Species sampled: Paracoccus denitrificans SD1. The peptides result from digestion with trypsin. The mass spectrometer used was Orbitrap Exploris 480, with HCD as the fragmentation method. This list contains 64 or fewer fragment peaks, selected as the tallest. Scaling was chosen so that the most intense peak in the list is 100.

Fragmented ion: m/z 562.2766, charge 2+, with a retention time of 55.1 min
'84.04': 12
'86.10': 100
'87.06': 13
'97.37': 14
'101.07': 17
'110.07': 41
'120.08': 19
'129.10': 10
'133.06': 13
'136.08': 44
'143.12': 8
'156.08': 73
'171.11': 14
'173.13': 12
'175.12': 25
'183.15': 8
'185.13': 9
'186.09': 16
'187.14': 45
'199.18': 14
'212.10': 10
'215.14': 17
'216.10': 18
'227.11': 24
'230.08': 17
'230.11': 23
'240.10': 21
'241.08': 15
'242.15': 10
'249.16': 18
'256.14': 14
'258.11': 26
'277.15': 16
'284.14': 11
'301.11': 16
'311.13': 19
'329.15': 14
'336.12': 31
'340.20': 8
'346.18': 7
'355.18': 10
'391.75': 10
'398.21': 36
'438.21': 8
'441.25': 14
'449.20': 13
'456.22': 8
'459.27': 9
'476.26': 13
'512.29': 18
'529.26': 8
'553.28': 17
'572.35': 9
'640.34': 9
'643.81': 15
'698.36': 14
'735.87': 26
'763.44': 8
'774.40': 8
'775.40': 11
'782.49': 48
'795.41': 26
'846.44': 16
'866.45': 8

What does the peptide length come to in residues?
Length: 10 residues.

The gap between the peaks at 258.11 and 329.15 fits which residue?
Delta = 71.04; match: alanine (A) (residue mass 71.04).

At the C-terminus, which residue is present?
The residue is histidine (H).

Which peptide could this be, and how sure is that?
QEAPWATLAH 90%

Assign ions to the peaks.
{"imm. E-H2O": 84.04, "imm. L/I": 86.10, "a1+": 101.07, "imm. H": 110.07, "y1+": 156.08, "int. LA": 185.13, "int. TL-CO": 187.14, "int. TL": 215.14, "y2+": 227.11, "a2+": 230.11, "b2-H2O+": 240.10, "b2-NH3+": 241.08, "int. PW-CO": 256.14, "b2+": 258.11, "int. PW": 284.14, "b3-H2O+": 311.13, "b3+": 329.15, "y3+": 340.20, "int. APW": 355.18, "y7++": 398.21, "y4+": 441.25, "int. PWAT": 456.22, "precursor-H2O++": 553.28, "int. PWATLA": 640.34, "y6+": 698.36, "y7+": 795.41, "y8+": 866.45}

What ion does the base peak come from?
m/z 86.10 is imm. L/I: the immonium ion of leucine or isoleucine.

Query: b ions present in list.
b2 and b3.

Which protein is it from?
Extracellular solute-binding protein, family 5 (Pden_1671, A1B2M4), residues 498 to 507.

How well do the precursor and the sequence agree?
-6.4 ppm, based on a calculated m/z of 562.2802.